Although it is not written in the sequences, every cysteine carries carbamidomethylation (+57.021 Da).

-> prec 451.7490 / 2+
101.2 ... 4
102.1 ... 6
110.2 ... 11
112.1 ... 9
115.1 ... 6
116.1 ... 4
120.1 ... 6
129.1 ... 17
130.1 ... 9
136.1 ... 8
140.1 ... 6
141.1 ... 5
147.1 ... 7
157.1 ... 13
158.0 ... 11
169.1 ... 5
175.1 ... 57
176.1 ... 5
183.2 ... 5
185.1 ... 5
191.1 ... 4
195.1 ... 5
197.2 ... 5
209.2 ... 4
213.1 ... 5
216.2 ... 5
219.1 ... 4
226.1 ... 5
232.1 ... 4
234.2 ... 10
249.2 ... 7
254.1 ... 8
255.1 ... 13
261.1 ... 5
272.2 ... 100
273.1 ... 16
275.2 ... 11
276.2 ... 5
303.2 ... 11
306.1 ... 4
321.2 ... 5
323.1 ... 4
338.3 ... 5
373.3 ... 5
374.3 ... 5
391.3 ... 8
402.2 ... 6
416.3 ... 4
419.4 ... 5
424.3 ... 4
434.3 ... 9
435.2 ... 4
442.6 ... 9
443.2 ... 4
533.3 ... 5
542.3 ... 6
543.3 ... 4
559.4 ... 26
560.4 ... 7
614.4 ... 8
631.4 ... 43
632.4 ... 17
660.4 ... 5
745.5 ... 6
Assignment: RYVPDPR
How sure: fairly high, 95%
Molecular formula: C40H63N13O11
Calculated monoisotopic mass: 901.4770 Da
Matched intensity: 51%
Cleavages seen: 3 of 6
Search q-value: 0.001
Protein: NADH dehydrogenase [ubiquinone] 1 alpha subcomplex assembly factor 3 (Tb11.01.1500, Q383V4)
Residues: 31-37
Neutral mass: 901.483 Da
Order not fixed by the main ion series: R1-V3, P4-D5
Matched peaks: 272.2 = y2; 175.1 = y1; 631.4 = b5; 129.1 = a1; 632.4 = b5 M+1; 157.1 = y1-H2O; 255.1 = y2-NH3; 303.2 = b2-NH3; 442.6 = precursor-H2O^2+; 136.1 = Imm-Y; 391.3 = a3; 254.1 = y2-H2O; 614.4 = b5-NH3; 402.2 = b3-NH3; 419.4 = b3

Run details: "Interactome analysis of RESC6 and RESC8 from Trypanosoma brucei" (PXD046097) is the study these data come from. The sample was taken from Trypanosoma brucei. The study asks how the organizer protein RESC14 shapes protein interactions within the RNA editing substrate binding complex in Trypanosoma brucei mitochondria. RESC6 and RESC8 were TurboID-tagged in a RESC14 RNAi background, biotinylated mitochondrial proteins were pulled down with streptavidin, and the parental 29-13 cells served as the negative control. Sample conditions: strain: procyclic form 29-13; material: mitochondrial extract; extract: streptavidin pulldown of biotinylated proteins; genotype: RESC8-TurboID, RESC14 RNAi. Digestion enzyme: trypsin. Note that the data were acquired on Orbitrap Fusion Lumos with HCD fragmentation. Low-resolution MS/MS; allow 0.5 m/z on fragment masses.